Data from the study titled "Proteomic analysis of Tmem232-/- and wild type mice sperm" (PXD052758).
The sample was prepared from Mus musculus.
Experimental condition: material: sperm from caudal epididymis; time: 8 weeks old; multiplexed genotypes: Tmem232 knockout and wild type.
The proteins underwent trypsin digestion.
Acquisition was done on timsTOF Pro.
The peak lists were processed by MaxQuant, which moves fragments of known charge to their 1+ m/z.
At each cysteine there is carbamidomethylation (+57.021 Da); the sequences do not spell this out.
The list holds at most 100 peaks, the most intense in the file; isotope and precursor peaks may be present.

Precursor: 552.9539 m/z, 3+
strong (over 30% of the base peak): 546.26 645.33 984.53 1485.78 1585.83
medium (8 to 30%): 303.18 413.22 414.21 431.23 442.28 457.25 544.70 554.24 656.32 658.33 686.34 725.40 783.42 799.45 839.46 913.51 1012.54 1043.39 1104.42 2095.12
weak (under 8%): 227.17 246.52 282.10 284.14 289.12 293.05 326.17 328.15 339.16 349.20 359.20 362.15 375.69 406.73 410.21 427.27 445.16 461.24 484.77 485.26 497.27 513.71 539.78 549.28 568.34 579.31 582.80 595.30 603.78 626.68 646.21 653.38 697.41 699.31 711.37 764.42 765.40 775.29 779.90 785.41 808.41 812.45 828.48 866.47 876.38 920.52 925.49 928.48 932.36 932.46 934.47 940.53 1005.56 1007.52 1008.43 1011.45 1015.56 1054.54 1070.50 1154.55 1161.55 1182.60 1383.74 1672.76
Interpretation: ATIRPWGT[-18.0106]FVDQQR
How sure: likely
Fragment annotation: 303.18: y2, 431.23: y3, 546.26: y4, 645.33: y5, 932.46: y8, 686.34: y11++, 1585.83: y13, 442.28: b4, 725.40: b6, 1012.54: b9, 414.21: y3-NH3, 764.42: b7-H2O, 765.40: b7-NH3, 697.41: a6, 984.53: a9